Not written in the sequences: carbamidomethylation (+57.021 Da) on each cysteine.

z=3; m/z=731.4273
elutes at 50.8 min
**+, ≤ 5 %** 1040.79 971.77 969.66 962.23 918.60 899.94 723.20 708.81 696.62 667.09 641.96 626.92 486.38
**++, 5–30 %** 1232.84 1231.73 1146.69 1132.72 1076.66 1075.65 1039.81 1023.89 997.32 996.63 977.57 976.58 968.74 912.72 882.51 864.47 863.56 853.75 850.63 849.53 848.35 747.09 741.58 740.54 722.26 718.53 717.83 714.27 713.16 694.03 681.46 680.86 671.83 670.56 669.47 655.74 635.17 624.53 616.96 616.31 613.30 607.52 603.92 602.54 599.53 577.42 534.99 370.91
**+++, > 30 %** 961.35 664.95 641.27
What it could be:
#1 SLAPETTIRLAADIPNVVAIK: confident, 99%
Modified residues: none
Theoretical neutral mass: 2191.2576 Da
Precursor error: +1.1 ppm
Matched intensity: 50%
Organism: Bacillus subtilis
Order taken from the database: S1-L2, E5-T7, I8-A11, P15-I20
Assigned peaks: b11++ at 577.42 | b12++ at 613.30 | y18+++ at 641.27 | y19+++ at 664.95 | b13++ at 670.56 | b14-H2O++ at 717.83 | y7 at 740.54 | y7 13C at 741.58 | y14++ at 747.09 | y8 at 853.75 | y17++ at 912.72 | y18++ at 961.35 | y9 at 968.74 | y19++ at 996.63 | b20++ at 1023.89 | y10 at 1039.81 | y10 13C at 1040.79

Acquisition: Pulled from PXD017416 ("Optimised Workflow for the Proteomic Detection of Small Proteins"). Sample source (organism): Bacillus subtilis subsp. subtilis str. 168. Recorded for this sample: strain: 168 trp+; material: cells (intracellular proteins); extract: Lys-C digest; method: LTQ Orbitrap Elite, CID. Note that fragmentation was by CID. The fragment scans are low resolution (about ±0.5 m/z).